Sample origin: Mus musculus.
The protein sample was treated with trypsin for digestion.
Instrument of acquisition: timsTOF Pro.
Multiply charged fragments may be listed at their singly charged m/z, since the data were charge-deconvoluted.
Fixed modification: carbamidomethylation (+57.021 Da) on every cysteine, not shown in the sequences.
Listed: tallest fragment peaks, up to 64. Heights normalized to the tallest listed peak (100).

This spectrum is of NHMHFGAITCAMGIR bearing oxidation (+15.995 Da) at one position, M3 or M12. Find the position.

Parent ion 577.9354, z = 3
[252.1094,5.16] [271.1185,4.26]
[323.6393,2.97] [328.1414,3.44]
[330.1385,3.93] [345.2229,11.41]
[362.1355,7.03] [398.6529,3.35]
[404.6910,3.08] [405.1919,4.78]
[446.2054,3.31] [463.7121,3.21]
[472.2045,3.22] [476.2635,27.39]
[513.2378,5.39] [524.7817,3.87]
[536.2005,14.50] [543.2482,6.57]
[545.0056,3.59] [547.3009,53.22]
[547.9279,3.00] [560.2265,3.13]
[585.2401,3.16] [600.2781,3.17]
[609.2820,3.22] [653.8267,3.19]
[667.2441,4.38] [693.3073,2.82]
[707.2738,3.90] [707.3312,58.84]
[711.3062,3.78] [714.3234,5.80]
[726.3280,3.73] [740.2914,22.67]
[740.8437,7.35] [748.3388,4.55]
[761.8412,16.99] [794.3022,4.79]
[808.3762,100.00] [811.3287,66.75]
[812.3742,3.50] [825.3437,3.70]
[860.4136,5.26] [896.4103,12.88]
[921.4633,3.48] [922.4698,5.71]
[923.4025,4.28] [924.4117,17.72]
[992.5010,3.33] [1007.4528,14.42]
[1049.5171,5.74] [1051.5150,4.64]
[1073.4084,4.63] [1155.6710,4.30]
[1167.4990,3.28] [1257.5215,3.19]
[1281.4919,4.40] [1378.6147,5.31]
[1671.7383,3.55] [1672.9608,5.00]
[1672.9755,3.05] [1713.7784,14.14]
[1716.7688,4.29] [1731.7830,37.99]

y6 at 707.3312, y7 at 808.3762 and b7 at 811.3287 will fit M3 but will not fit M12. Site assignment: M3 (NHM[Oxidation]HFGAITCAMGIR).

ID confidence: 99%
Interpreted peaks:
y7: 808.3762
b7: 811.3287
y6: 707.3312
y5: 547.3009
precursor: 1731.7830
y4: 476.2635
b6: 740.2914
b8: 924.4117
b4: 536.2005
b9-H2O: 1007.4528
y3: 345.2229
y13++: 740.8437
b6-NH3++: 362.1355
y10: 1049.5171
b9++: 513.2378
b8-CH4SO: 860.4136
b2: 252.1094
b7-NH3: 794.3022
y8: 921.4633
y9: 992.5010
int. AITC: 446.2054
b4-CH4SO: 472.2045
y7++: 404.6910